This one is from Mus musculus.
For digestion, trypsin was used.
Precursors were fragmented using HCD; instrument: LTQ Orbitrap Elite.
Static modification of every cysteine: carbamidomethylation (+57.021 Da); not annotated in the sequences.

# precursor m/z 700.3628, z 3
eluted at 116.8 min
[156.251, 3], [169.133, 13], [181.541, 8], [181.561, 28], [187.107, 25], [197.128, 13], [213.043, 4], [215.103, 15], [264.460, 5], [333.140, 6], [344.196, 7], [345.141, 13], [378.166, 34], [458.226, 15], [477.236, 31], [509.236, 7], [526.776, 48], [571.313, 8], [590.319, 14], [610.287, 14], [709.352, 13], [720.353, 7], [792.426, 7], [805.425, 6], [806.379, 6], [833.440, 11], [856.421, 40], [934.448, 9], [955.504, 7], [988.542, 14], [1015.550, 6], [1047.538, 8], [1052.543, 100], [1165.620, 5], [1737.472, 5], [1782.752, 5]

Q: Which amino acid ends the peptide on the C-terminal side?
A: Lysine, i.e. K.

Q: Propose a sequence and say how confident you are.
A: DVYVITDQIPVFVTM[Oxidation]SQK
Assignment confidence: very strong
Also possible: n/a

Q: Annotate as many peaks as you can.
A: 169.133 = int PV-CO, 187.107 = a2, 197.128 = int PV, 215.103 = b2, 344.196 = y3-H2O, 345.141 = int TDQ, 378.166 = b3, 458.226 = int ITDQ, 477.236 = b4, 509.236 = y4, 526.776 = y9^2, 590.319 = b5, 610.287 = y5, 709.352 = y6, 792.426 = y7-CH4SO, 856.421 = y7, 934.448 = b8, 955.504 = y8, 988.542 = y9-CH4SO, 1047.538 = b9, 1052.543 = y9, 1165.620 = y10

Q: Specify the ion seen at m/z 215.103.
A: m/z 215.103 = b2; the first 2 residues (DV), charge 1+.